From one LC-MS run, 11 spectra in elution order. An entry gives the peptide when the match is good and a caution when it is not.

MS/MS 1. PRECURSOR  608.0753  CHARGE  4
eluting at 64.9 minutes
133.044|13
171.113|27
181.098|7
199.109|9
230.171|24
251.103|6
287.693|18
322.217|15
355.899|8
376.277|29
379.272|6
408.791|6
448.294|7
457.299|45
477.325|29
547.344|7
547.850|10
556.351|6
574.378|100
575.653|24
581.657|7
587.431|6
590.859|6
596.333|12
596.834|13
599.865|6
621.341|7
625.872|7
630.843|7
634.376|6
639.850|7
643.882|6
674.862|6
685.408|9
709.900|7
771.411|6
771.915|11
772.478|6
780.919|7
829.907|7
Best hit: (+229.16)-K(+229.16)LGSS(+79.97)PTSSC(+57.02)NPTPTK(+229.16) (fairly high); else (+229.16)-K(+229.16)LGS(+79.97)SPTSSC(+57.02)NPTPTK(+229.16) (very low)
The doubt is over which residue is modified.
Ions assigned for the first candidate: 574.378 y3+ | 457.299 b5-H3PO4++ | 376.277 y1+ | 477.325 y2+ | 171.113 int. LG | 230.171 whole tag | 287.693 y3++ | 596.834 b7-H2O++ 13C | 133.044 immonium C(cam) | 596.333 b7-H2O++ | 199.109 int. PT | 639.850 b8-H2O++ | 181.098 int. PT-H2O | 379.272 b3++ | 587.431 b1+ | 772.478 y5+ | 599.865 b8-H3PO4++ | 556.351 b7-H3PO4++

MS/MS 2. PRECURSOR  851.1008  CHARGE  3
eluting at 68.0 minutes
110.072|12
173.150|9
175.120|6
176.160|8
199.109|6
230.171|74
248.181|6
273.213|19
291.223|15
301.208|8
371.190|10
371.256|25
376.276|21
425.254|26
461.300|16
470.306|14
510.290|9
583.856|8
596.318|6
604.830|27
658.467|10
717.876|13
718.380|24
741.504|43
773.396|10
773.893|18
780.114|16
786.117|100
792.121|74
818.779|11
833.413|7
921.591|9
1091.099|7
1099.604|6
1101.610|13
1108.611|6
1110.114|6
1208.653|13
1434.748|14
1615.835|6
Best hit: (+229.16)-AK(+229.16)T(+79.97)PT(+79.97)PEPFDSETRK(+229.16) (high)
Ions assigned: 230.171 whole tag | 741.504 b3-H3PO4+ | 604.830 y8++ | 425.254 y5++ | 371.256 b3-H3PO4++ | 376.276 y1+ | 273.213 a1+ | 1434.748 y10+ | 717.876 y10++ | 1208.653 y8+ | 658.467 b2+ | 510.290 b5-H3PO4++ | 301.208 b1+ | 596.318 y8-NH3++

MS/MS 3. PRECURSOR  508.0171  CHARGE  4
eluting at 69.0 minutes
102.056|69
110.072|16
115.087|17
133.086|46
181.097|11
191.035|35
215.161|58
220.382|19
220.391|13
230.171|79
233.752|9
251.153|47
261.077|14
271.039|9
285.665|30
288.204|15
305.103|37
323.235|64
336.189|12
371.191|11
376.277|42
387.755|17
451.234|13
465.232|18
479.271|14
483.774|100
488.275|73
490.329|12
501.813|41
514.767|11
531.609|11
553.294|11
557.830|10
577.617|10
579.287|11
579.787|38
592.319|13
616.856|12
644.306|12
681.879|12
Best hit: (+229.16)-RDS(+79.97)ETEVEELRK(+229.16) (high)
Ions assigned: 230.171 whole tag | 102.056 immonium E | 323.235 y3++ | 251.153 b2++ | 376.277 y1+ | 501.813 y6++ | 285.665 b3-H3PO4++ | 465.232 b6-H3PO4++ | 387.755 y4++ | 616.856 y8++ | 579.287 b8-H3PO4++ | 514.767 b7-H3PO4++

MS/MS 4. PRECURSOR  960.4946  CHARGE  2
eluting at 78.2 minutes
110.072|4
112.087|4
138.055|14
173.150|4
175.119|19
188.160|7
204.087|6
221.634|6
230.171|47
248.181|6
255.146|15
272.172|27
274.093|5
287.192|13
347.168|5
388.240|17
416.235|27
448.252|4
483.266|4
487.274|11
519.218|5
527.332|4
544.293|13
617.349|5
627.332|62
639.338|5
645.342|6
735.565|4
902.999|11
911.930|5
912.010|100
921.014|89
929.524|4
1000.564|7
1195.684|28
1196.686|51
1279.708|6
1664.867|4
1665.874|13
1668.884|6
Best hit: (+229.16)-GEAGT(+79.97)PVAAGTTAAAIPR (fairly high)
Ions assigned: 627.332 b5-H3PO4+ | 230.171 whole tag | 1195.684 y13+ | 272.172 y2+ | 416.235 b2+ | 175.119 y1+ | 388.240 a2+ | 255.146 y2-NH3+ | 287.192 b1+ | 544.293 b4+ | 487.274 b3+ | 112.087 immonium R-NH3 | 527.332 y5+

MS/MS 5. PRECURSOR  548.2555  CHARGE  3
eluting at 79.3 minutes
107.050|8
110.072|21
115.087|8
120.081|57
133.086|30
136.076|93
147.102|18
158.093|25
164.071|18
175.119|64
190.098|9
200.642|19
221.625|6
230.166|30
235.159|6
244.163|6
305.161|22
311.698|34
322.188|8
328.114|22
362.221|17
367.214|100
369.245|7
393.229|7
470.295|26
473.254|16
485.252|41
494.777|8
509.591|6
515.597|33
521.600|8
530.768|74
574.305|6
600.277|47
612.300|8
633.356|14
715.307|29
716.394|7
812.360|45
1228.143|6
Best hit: (+229.16)-RTYT(+79.97)PDDYFR (high)
Ions assigned: 367.214 b4-H3PO4++ | 136.076 immonium Y | 530.768 b7-H3PO4++ | 175.119 y1+ | 120.081 immonium F | 600.277 y4+ | 812.360 y6+ | 485.252 y3+ | 515.597 prec-H3PO4+++ | 715.307 y5+ | 470.295 b2-NH3+ | 158.093 y1-NH3+ | 328.114 int. PDD | 305.161 y2-NH3+ | 473.254 b6-H3PO4++ | 633.356 b3-NH3+ | 612.300 b8-H3PO4++ | 322.188 y2+ | 244.163 b2++ | 235.159 b2-H2O++

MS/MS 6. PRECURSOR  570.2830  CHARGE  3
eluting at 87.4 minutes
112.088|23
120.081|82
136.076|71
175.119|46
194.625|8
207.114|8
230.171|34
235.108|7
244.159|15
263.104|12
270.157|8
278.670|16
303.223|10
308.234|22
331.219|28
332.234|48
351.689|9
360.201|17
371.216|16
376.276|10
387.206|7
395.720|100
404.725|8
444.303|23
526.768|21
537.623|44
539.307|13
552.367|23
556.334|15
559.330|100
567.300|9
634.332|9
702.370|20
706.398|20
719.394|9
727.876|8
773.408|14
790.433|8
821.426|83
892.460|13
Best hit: (+229.16)-TIDFDAYS(+79.97)VGRR (high)
Ions assigned: 395.720 y7-H3PO4++ | 559.330 b3+ | 821.426 b5+ | 120.081 immonium F | 136.076 immonium Y | 175.119 y1+ | 537.623 prec-H3PO4+++ | 230.171 whole tag | 331.219 b1+ | 444.303 b2+ | 112.088 immonium R-NH3 | 526.768 y9-H3PO4++ | 706.398 b4+ | 360.201 y6-H3PO4++ | 371.216 y3-NH3+ | 278.670 y5-H3PO4++ | 556.334 y5-H3PO4+ | 244.159 y4++ | 892.460 b6+ | 263.104 int. DF | 303.223 a1+ | 719.394 y6-H3PO4+ | 194.625 y3++ | 207.114 int. AY-CO | 790.433 y7-H3PO4+ | 235.108 int. AY

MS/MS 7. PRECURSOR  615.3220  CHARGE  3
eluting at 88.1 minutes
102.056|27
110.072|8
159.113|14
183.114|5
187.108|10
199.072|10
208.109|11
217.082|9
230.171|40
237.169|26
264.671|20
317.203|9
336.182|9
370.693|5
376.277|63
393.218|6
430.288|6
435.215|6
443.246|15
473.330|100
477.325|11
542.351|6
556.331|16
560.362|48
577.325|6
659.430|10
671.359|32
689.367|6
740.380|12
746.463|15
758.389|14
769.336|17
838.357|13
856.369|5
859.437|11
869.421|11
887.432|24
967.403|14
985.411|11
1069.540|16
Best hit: (+229.16)-SGS(+79.97)LDSELSVSPK(+229.16) (high)
Ions assigned: 473.330 y2+ | 376.277 y1+ | 560.362 y3+ | 230.171 whole tag | 671.359 b5-H3PO4+ | 102.056 immonium E | 237.169 y2++ | 887.432 b7-H3PO4+ | 769.336 b5+ | 556.331 b4-H3PO4+ | 746.463 y5+ | 443.246 b3-H3PO4+ | 967.403 b7-H2O+ | 159.113 int. SV-CO | 758.389 b6-H3PO4+ | 838.357 b6-H2O+ | 985.411 b7+ | 187.108 int. SV | 659.430 y4+ | 199.072 int. SE-H2O | 217.082 int. SE | 317.203 b1+ | 542.351 y3-H2O+ | 856.369 b6+

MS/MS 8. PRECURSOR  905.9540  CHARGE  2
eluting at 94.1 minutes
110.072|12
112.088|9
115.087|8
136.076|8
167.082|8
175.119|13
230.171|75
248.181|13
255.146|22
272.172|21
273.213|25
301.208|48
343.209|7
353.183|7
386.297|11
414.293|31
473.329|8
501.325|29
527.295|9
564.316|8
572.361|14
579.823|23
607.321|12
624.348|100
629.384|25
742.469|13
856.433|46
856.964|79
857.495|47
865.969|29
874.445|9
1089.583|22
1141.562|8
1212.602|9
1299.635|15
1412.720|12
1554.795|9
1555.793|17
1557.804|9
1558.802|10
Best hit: (+229.16)-ALSAGLDYS(+79.97)PPSAPR (high)
Ions assigned: 624.348 y6+ | 856.964 prec-H3PO4++ | 230.171 whole tag | 301.208 b1+ | 857.495 b7+ | 856.433 y8-H3PO4+ | 414.293 b2+ | 501.325 b3+ | 629.384 b5+ | 273.213 a1+ | 255.146 y2-NH3+ | 1089.583 b9-H3PO4+ | 272.172 y2+ | 1299.635 y13-H3PO4+ | 572.361 b4+ | 175.119 y1+ | 742.469 b6+ | 607.321 y6-NH3+ | 1412.720 y14-H3PO4+ | 386.297 a2+ | 527.295 y5+ | 1212.602 y12-H3PO4+ | 112.088 immonium R-NH3 | 473.329 a3+ | 136.076 immonium Y | 1141.562 y11-H3PO4+ | 353.183 int. PPSA | 343.209 y3+

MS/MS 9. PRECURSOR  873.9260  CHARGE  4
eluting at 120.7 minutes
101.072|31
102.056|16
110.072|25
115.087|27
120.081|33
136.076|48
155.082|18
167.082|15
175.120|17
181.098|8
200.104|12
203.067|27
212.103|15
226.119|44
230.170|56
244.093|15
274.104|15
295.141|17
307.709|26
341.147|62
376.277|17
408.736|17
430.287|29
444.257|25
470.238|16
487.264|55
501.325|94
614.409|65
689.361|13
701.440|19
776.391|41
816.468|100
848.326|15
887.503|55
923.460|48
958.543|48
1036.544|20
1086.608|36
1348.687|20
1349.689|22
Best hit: (+229.16)-TVAISDAAQLPQDYC(+57.02)TT(+79.97)PGGTLFSTTPGGTR (low); else (+229.16)-TVAISDAAQLPQDY(+79.97)C(+57.02)TTPGGTLFSTTPGGTR (very low); else (+229.16)-TVAISDAAQLPQDYC(+57.02)T(+79.97)TPGGTLFSTTPGGTR (very low)
The doubt is over which residue is modified.
Ions assigned for the first candidate: 816.468 b6+ | 501.325 b3+ | 614.409 b4+ | 341.147 int. PQD | 230.170 whole tag | 887.503 b7+ | 487.264 y5+ | 136.076 immonium Y | 958.543 b8+ | 923.460 y9+ | 226.119 int. PQ | 776.391 y8+ | 1086.608 b9+ | 120.081 immonium F | 101.072 immonium Q | 430.287 b2+ | 203.067 int. SD | 1349.689 y14+ 13C | 1036.544 y10+ | 1348.687 y14+ | 701.440 b5+ | 155.082 int. PG | 175.120 y1+ | 470.238 y5-NH3+ | 244.093 int. QD | 274.104 int. SDA | 212.103 int. PGG | 689.361 y7+ | 200.104 int. AQ

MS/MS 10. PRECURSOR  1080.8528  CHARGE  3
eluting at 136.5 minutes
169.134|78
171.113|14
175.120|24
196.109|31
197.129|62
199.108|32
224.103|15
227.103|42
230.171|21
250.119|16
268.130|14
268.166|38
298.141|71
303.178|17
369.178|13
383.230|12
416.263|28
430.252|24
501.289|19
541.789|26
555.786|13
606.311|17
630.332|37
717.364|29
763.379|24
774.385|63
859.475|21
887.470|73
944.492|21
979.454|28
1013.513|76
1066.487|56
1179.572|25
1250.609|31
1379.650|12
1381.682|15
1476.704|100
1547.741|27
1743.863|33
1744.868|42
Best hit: (+229.16)-AEAESGLGS(+79.97)PTSTPVAPEALSSEMSELGAR (high)
Ions assigned: 1476.704 y14+ | 169.134 int. PV-CO | 1013.513 b9-H3PO4+ | 887.470 b7+ | 298.141 int. APE | 774.385 b6+ | 197.129 int. PV | 1066.487 y10+ | 227.103 int. PE | 1744.868 y17+ 13C | 268.166 int. PVA | 630.332 b4+ | 1743.863 y17+ | 199.108 int. PT | 1250.609 y12+ | 717.364 b5+ | 979.454 y9+ | 416.263 y4+ | 1547.741 y15+ | 1179.572 y11+ | 763.379 y7+ | 430.252 b2+ | 175.120 y1+ | 230.171 whole tag | 859.475 a7+ | 944.492 b8+ | 501.289 b3+ | 303.178 y3+ | 171.113 int. GL | 369.178 int. APEA | 1379.650 y13+

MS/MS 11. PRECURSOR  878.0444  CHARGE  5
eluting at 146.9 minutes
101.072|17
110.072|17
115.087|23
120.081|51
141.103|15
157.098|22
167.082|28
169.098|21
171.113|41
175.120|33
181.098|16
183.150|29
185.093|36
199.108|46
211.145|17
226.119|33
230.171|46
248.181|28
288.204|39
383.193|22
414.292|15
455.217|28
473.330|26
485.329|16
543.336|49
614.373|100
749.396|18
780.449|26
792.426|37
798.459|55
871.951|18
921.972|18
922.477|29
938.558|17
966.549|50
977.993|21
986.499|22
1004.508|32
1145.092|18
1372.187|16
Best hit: (+229.16)-LAEAPSPAPTPSPTPLEDFGLQTSASPGRLS(+79.97)PDFVEELR (low); else (+229.16)-LAEAPSPAPTPSPTPLEDFGLQTSAS(+79.97)PGRLSPDFVEELR (very low); else (+229.16)-LAEAPSPAPTPSPTPLEDFGLQTS(+79.97)ASPGRLSPDFVEELR (very low); else (+229.16)-LAEAPSPAPT(+79.97)PSPTPLEDFGLQTSASPGRLSPDFVEELR (very low)
The doubt is over which residue is modified.
Ions assigned for the first candidate: 614.373 b4+ | 798.459 b6+ | 120.081 immonium F | 966.549 b8+ | 543.336 b3+ | 199.108 int. PT | 230.171 whole tag | 171.113 int. GL | 288.204 y2+ | 792.426 y6+ | 185.093 int. PS | 175.120 y1+ | 1004.508 y8+ | 922.477 y17-H3PO4++ 13C | 183.150 int. PL-CO | 455.217 int. PLED | 167.082 int. PS-H2O | 780.449 b6-H2O+ | 157.098 int. PS-CO | 383.193 int. PTPS | 986.499 y8-H2O+ | 169.098 int. AP | 921.972 y17-H3PO4++ | 938.558 a8+ | 101.072 immonium Q | 211.145 int. PL | 181.098 int. PT-H2O | 141.103 int. AP-CO | 414.292 b2+

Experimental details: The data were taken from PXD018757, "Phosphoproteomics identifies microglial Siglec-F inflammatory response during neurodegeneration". Sampled organism(s): Mus musculus. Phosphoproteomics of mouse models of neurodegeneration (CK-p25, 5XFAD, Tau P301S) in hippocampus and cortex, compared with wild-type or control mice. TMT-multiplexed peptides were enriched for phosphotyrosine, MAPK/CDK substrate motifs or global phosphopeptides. The sample: method: TMT labelled, phosphopeptide enrichment, LC-MS/MS. Proteolysis was carried out with trypsin. Fragmentation used: HCD.